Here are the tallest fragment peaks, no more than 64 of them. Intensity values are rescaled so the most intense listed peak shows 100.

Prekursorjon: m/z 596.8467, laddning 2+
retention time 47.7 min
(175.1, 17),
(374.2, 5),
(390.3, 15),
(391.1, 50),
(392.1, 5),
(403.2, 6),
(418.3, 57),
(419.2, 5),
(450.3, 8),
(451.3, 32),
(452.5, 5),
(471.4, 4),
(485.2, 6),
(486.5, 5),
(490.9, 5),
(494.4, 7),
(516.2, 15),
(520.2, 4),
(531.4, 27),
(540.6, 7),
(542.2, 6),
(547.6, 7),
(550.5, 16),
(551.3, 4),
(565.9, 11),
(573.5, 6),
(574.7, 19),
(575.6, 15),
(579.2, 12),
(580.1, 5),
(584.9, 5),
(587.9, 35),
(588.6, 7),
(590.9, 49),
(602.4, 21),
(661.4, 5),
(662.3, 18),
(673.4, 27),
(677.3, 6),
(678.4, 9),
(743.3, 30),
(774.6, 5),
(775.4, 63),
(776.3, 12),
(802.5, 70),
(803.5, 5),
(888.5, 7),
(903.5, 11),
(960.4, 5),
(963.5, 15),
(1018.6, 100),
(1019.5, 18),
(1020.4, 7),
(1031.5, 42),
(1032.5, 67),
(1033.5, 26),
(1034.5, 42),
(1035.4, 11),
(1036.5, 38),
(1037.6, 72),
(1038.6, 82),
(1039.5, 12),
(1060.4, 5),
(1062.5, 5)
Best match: [+304.2071]-ILAAETDR
Conf.: 99%
Competing matches: nothing close
Modifications: a TMTpro tag on the N-terminus; Theoretical neutral mass: 1191.6784 Da; Precursor error: +0.4 ppm; Taxon: Homo sapiens; Residues the ladder does not order: none
Assignments: y1 (175.1), y3-17 (374.2), a1 (390.3), y3 (391.1), y3 iso1 (392.1), b1 (418.3), b1 iso1 (419.2), y4 (520.2), b2 (531.4), prec-18^2 (587.9), b3 (602.4), y6 (662.3), b4 (673.4), y7 (775.4), y7 iso1 (776.3), b5 (802.5), b5 iso1 (803.5), b6 (903.5), b7 (1018.6), b7 iso1 (1019.5)

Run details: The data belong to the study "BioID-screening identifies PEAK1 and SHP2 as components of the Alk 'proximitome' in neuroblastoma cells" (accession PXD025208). The sample under study is from Homo sapiens. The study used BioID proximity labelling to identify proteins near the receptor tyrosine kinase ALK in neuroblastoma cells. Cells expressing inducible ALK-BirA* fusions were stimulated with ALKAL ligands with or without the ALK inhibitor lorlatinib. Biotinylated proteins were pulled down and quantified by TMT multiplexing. Sample conditions: strain: neuroblastoma cell line expressing inducible ALK-BirA*; material: cells; extract: streptavidin pull-down of biotinylated proteins. Peptides were produced with trypsin as the protease. Note that the data were acquired on Orbitrap Fusion Lumos with CID fragmentation. Low-resolution MS/MS; allow 0.5 m/z on fragment masses.